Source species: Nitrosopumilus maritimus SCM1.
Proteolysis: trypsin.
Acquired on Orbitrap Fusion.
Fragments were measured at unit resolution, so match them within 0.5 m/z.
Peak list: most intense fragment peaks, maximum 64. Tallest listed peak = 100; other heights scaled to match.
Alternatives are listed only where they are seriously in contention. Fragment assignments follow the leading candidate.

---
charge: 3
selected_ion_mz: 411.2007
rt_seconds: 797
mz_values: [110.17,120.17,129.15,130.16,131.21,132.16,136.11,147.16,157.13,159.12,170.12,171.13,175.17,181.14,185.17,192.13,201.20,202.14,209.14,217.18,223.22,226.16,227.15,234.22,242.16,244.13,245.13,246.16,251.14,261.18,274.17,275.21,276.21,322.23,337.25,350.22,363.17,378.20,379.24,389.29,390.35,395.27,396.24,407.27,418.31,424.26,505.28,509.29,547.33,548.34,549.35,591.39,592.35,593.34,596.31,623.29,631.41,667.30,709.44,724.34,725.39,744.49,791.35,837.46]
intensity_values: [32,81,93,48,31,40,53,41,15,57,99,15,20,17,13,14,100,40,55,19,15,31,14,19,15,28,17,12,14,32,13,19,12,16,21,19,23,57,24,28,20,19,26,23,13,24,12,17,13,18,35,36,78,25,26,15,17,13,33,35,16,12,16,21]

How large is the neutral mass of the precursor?
Take the m/z, subtract 1.00728, multiply what remains by 3, and you get 1230.580 Da.

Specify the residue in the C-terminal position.
K, lysine.

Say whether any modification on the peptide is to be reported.
No, nothing to report.

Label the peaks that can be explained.
147.16,y1 +K
261.18,y2 +N
424.26,y3 +Y
596.31,y5 +GD
667.30,y6 +A
724.34,y7 +G
837.46,y8 +I
395.27,b3 +WAH
129.15,y1-H2O
244.13,y2-NH3
407.27,y3-NH3
110.17,imm(H)
136.11,imm(Y)
159.12,imm(W)
725.39,y7+i

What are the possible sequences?
WAHIGAGDYNK
Confidence in the match: very high
Lower-ranked matches: none

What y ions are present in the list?
y1, y2, y3, y5, y6, y7 and y8.